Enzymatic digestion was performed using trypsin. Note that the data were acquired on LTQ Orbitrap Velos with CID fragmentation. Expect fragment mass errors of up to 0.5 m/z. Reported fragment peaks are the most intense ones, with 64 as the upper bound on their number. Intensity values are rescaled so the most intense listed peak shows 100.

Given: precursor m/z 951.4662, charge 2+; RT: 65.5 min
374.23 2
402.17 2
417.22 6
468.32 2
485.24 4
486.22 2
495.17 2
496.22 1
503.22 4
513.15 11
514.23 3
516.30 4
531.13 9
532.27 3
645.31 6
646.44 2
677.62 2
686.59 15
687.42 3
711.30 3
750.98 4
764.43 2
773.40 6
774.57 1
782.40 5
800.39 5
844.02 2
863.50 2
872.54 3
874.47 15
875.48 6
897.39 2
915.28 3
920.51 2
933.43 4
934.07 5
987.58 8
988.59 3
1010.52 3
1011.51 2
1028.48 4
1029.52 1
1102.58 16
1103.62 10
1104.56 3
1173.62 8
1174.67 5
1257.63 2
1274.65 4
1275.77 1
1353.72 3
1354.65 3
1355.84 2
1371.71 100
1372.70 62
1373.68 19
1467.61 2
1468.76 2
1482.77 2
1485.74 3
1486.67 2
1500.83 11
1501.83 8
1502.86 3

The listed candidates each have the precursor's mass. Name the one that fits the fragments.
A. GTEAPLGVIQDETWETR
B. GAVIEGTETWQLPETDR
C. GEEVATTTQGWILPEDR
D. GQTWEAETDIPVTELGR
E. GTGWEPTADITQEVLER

E fits best. For the b and y ions, the match counts are 2 for A, 1 for B, 2 for C, 0 for D and 22 for E.

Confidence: 0.99
Fragment ions:
402.17 b4
417.22 y3
485.24 y8-18^2
503.22 a5
513.15 b5-18
516.30 y4
531.13 b5
532.27 b5 iso1
645.31 y5
646.44 y5 iso1
686.59 y12^2
711.30 b7-18
750.98 y13^2
773.40 y6
774.57 y6 iso1
782.40 b8-18
800.39 b8
844.02 y14^2
872.54 y15^2
874.47 y7
875.48 y7 iso1
897.39 b9-18
915.28 b9
987.58 y8
988.59 y8 iso1
1010.52 b10-18
1011.51 b10-18 iso1
1028.48 b10
1029.52 b10 iso1
1102.58 y9
1103.62 y9 iso1
1173.62 y10
1174.67 y10 iso1
1274.65 y11
1275.77 y11 iso1
1353.72 y12-18
1371.71 y12
1372.70 y12 iso1
1468.76 b14-17
1482.77 y13-18
1485.74 b14
1486.67 b14 iso1
1500.83 y13
1501.83 y13 iso1